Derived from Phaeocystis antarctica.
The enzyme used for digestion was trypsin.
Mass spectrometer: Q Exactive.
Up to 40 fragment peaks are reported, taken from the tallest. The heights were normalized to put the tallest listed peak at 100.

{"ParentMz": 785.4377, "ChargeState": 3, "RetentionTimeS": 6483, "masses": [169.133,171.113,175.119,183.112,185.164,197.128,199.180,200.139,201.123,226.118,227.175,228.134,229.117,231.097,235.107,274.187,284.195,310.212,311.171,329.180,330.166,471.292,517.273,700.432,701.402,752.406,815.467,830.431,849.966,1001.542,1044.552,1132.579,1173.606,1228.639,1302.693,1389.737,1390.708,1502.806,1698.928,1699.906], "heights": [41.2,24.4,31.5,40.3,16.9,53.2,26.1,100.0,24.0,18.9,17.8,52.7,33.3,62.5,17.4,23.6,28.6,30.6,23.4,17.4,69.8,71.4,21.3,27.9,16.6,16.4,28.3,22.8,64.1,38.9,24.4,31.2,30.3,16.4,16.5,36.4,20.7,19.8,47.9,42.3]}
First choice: NLTEVVPVLSGLMWDTKPQVK - 90%
Modifications: none | Calculated mass: 2353.2716 Da | Bond coverage: 11 of 20 | Protein: ABC transporter domain-containing protein (PANT1444_LOCUS2853, A0A7S0E382) | Protein's organism: Phaeocystis antarctica | Observed mass: 2353.291 Da | Order not shown by the fragments: N1-L2, E4-V6, P7-V8, G11-L12, T16-K17, P18-K21
Fragment matches: 200.139 = a2, 471.292 = y4, 330.166 = int(TEV), 849.966 = y15(2+), 231.097 = int(TE), 197.128 = int(VP), 228.134 = b2, 1698.928 = y15, 169.133 = int(VP-28), 183.112 = int(LS-18), 1001.542 = y8, 1389.737 = y12, 229.117 = int(EV), 1132.579 = y9, 310.212 = int(PVL), 815.467 = y7, 700.432 = y6, 171.113 = int(GL), 201.123 = int(LS), 311.171 = b3-18, 1502.806 = y13, 226.118 = int(PQ), 329.180 = b3, 1302.693 = y11, 1228.639 = y10-17